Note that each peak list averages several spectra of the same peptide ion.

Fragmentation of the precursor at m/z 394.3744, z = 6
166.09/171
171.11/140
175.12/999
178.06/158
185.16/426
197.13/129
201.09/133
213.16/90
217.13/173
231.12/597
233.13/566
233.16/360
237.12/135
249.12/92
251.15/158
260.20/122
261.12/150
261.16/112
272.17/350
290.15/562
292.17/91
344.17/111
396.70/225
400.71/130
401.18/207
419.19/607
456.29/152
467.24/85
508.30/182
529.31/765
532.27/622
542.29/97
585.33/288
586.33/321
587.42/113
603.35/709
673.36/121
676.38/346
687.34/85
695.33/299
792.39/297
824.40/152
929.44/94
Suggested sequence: VIGHLAHGNLEYKHPYLEDR (0.90)
Mods: none
From protein: ATP synthase gamma chain (atpG, P0ABA6)
Residues: 52-71
Organism: Escherichia coli
Annotated peaks: {"y1": 175.12, "y2": 290.15, "y3": 419.19, "y4": 532.27, "y5": 695.33, "y6": 792.39, "y6++": 396.70, "y7": 929.44, "b2": 213.16, "y3-H2O": 401.18, "a2": 185.16}

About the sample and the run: Sample: Escherichia coli. Fragmentation | HCD.